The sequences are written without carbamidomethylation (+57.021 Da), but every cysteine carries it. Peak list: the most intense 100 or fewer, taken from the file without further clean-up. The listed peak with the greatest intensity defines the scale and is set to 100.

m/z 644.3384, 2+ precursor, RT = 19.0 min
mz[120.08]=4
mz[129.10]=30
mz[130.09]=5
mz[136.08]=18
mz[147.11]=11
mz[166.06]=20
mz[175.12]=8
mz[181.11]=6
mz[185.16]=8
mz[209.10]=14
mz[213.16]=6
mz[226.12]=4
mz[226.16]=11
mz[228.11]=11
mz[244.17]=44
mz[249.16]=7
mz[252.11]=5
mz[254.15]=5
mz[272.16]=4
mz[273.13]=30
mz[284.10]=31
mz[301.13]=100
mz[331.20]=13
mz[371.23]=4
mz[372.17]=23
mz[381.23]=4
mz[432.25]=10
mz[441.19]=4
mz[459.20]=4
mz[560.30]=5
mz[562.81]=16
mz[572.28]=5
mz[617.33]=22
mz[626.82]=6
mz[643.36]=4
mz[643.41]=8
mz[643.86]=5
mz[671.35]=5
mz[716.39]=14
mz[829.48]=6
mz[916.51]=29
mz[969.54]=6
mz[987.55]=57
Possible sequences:
* YHASLVGQTSPK: 99%
Mods: none | Elemental formula: C57H90N16O18 | Calculated mass: 1286.6619 Da | Error: +0.3 ppm | Cleavages seen: 11 of 11 | Protein: Nucleolar protein 58 (NOP58, Q9Y2X3) | Location: 342-353 | Protein's organism: Homo sapiens | Precursor neutral mass: 1286.662 Da | Order not fixed by the main ion series: none
Peaks accounted for: y1 (147.11), y2 (244.17), y3 (331.20), y4 (432.25), y5 (560.30), y6 (617.33), y7 (716.39), y8 (829.48), y9 (916.51), y10 (987.55), y11^2 (562.81), b2 (301.13), b3 (372.17), b4 (459.20), b5 (572.28), b6 (671.35), y1-18 (129.10), y1-17 (130.09), y2-18 (226.16), y10-18 (969.54), b4-18 (441.19), a2 (273.13), internal HA-28 (181.11), internal LV-28 (185.16), internal HA (209.10), internal LV (213.16), internal ASL-18 (254.15), internal ASL (272.16), internal ASLV (371.23), imm(Y) (136.08)

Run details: The sample is from Homo sapiens. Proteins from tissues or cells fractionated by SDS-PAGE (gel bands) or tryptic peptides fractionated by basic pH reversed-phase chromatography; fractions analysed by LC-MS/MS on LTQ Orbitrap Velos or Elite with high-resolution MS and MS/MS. Sample details: clinical group: histologically normal; time: adult; material: natural killer cells; extract: basic reversed-phase peptide fractionation; method: basic reversed-phase fractionation, LTQ Orbitrap Elite; fraction: 28. Fragmentation was carried out by HCD.